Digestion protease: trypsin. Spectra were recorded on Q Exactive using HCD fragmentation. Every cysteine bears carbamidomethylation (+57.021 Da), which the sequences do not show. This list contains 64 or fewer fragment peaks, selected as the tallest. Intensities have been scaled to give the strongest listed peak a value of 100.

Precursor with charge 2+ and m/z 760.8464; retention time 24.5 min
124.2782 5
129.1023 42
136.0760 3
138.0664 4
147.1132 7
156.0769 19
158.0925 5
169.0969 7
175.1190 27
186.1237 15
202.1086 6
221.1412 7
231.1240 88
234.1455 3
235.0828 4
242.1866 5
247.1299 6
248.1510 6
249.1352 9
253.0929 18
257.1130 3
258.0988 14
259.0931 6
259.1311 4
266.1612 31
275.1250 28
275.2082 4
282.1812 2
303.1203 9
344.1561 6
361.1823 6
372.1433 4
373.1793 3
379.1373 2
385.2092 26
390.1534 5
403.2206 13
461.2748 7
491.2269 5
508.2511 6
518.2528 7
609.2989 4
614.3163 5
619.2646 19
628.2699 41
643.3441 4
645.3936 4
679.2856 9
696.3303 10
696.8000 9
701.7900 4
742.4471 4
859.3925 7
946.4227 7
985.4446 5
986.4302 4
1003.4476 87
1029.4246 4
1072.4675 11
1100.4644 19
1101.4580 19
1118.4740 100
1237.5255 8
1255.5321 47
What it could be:
- KHHDGSYSTFGER (high)
Mods: none
Chemical formula: C65H93N21O22
Share of listed intensity explained: 65%
Backbone bonds with an ion: 11 of 12
Measured neutral mass: 1519.678 Da
Termini: one end was not made by the enzyme
Residues whose order the peaks leave open: G11-E12
Fragment matches: 136.08 [Imm-Y] | 158.09 [y1-17] | 175.12 [y1] | 247.13 [internal HH-28] | 248.15 [b2-18] | 249.14 [b2-17] | 253.09 [internal HD] | 266.16 [b2] | 275.13 [internal HH] | 344.16 [y3-17] | 361.18 [y3] | 385.21 [b3-18] | 390.15 [internal HHD] | 403.22 [b3] | 491.23 [y4-17] | 508.25 [y4] | 609.30 [y5] | 619.26 [y11-18^2] | 628.27 [y11^2] | 696.33 [y6] | 696.80 [y12^2] | 859.39 [y7] | 946.42 [y8] | 985.44 [y9-18] | 986.43 [y9-17] | 1003.45 [y9] | 1100.46 [y10-18] | 1101.46 [y10-17] | 1118.47 [y10] | 1237.53 [y11-18] | 1255.53 [y11]